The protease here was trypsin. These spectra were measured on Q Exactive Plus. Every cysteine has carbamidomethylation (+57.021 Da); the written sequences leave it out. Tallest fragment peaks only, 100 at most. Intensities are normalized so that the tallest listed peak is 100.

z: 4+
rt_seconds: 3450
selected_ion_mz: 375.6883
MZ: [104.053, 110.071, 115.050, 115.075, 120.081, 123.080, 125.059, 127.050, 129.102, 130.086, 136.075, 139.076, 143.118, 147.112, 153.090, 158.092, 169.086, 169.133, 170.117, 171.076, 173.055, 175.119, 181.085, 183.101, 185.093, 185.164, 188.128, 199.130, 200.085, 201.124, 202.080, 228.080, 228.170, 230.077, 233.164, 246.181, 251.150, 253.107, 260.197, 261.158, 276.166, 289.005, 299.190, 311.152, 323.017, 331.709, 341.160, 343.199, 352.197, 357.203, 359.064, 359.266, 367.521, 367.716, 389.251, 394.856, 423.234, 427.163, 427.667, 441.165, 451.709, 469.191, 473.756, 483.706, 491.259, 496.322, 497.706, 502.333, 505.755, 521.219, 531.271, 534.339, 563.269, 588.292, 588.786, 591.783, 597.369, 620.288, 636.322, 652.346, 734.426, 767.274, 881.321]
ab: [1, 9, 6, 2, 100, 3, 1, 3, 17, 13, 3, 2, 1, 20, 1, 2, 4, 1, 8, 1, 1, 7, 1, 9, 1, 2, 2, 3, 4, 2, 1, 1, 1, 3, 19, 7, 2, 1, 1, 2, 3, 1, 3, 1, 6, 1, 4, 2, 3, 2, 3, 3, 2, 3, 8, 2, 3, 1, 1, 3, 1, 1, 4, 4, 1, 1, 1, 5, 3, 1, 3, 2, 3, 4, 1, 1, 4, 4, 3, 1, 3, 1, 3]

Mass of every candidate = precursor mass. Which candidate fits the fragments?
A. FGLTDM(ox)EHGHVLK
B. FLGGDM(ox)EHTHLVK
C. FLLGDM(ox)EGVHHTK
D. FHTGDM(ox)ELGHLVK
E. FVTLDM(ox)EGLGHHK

Final answer: B, FLGGDM(ox)EHTHLVK.

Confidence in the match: 99%
Fragment matches: y1 (147.112) | y2 (246.181) | y3 (359.266) | y4 (496.322) | y5 (597.369) | y5^2 (299.190) | y6 (734.426) | y6^2 (367.716) | y8^2 (505.755) | y9^2 (563.269) | y10^2 (591.783) | y10^3 (394.856) | y11^2 (620.288) | b2 (261.158) | y1-H2O (129.102) | y1-NH3 (130.086) | y2-H2O (228.170) | y7-H2O^2 (423.234) | y8-CH4SO^2 (473.756) | y9-CH4SO^2 (531.271) | y11-CH4SO^2 (588.292) | a2 (233.164) | internal-GG (115.050) | internal-GD (173.055) | internal-GGD (230.077) | internal-HL (251.150) | internal-THL (352.197) | Imm-M (104.053) | Imm-H (110.071) | Imm-F (120.081)